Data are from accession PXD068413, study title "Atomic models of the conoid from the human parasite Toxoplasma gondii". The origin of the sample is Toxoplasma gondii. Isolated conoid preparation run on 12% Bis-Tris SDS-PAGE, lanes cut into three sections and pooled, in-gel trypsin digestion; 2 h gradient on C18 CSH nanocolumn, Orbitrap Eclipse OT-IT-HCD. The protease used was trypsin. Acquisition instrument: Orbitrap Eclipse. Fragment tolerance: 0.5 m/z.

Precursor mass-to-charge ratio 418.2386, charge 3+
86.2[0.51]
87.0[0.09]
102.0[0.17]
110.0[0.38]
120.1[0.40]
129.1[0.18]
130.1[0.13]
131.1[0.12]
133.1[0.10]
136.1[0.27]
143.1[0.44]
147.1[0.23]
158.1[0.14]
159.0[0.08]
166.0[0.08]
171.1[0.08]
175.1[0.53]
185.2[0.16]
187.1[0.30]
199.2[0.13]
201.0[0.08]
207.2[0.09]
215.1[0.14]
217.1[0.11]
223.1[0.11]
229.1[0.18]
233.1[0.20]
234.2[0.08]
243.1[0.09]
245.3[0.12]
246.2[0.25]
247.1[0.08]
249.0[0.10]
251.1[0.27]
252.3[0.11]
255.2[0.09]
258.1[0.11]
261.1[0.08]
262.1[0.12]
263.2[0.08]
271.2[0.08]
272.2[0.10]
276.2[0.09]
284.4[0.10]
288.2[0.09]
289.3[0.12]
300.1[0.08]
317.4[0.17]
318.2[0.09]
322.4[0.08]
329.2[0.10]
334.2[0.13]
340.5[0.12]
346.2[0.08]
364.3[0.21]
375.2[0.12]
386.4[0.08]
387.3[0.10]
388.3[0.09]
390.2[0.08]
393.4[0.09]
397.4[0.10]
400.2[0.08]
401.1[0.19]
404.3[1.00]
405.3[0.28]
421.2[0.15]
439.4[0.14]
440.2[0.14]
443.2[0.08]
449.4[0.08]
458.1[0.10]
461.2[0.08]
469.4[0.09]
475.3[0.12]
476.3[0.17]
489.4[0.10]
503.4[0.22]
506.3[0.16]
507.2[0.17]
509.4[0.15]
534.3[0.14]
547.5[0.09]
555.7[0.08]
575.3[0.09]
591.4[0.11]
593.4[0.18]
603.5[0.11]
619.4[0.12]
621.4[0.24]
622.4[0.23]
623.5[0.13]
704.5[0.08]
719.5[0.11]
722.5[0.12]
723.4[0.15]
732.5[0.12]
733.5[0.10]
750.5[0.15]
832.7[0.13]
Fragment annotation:
- 404.3: y4+
- 175.1: y1+
- 86.2: L/I immonium
- 110.0: H immonium
- 405.3: y4+ M+1
- 246.2: y2+
- 621.4: b6+
- 503.4: y5+
- 750.5: b7+
- 158.1: y1-NH3+
- 719.5: y7+
- 171.1: b2+
Peptide matches:
1. GLLHLSEVSAAR, probability 99%
Mods: none; Mass error: +0.3 ppm; Order not shown by the fragments: G1-L2, L3-L5, S9-A10